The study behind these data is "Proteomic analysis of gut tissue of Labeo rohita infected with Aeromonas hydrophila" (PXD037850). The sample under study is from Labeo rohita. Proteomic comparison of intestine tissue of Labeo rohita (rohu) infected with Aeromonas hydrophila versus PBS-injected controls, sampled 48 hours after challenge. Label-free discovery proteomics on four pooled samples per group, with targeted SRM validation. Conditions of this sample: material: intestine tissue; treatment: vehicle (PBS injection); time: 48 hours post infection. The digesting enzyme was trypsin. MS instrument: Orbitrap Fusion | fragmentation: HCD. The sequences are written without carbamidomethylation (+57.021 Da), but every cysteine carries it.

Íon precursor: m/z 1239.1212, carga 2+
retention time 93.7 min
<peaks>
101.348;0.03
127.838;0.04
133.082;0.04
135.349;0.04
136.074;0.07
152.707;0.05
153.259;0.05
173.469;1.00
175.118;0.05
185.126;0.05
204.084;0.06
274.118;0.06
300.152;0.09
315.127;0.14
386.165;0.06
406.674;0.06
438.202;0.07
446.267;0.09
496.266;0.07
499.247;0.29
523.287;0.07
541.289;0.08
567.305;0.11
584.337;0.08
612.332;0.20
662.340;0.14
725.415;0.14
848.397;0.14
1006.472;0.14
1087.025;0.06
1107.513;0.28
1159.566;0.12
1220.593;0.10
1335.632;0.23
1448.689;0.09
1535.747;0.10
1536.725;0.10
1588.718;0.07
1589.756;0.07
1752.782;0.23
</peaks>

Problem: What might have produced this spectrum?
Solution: ALDAGALLGCSIDITSAADSEAVTR
Match confidence: 90%

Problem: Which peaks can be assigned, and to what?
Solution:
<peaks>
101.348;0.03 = ?
127.838;0.04 = ?
133.082;0.04 = ?
135.349;0.04 = ?
136.074;0.07 = ?
152.707;0.05 = ?
153.259;0.05 = ?
173.469;1.00 = ?
175.118;0.05 = y1
185.126;0.05 = b2
204.084;0.06 = ?
274.118;0.06 = ?
300.152;0.09 = b3
315.127;0.14 = internal DAGA
386.165;0.06 = ?
406.674;0.06 = ?
438.202;0.07 = ?
446.267;0.09 = y4
496.266;0.07 = ?
499.247;0.29 = b6
523.287;0.07 = ?
541.289;0.08 = ?
567.305;0.11 = ?
584.337;0.08 = a7
612.332;0.20 = b7
662.340;0.14 = y6
725.415;0.14 = b8
848.397;0.14 = y8
1006.472;0.14 = y10
1087.025;0.06 = ?
1107.513;0.28 = y11
1159.566;0.12 = ?
1220.593;0.10 = y12
1335.632;0.23 = y13
1448.689;0.09 = y14
1535.747;0.10 = y15
1536.725;0.10 = ?
1588.718;0.07 = ?
1589.756;0.07 = ?
1752.782;0.23 = y17
</peaks>

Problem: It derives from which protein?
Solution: Calpain-2 catalytic subunit-like protein (ROHU_023425, A0A498N161), residues 197 to 221.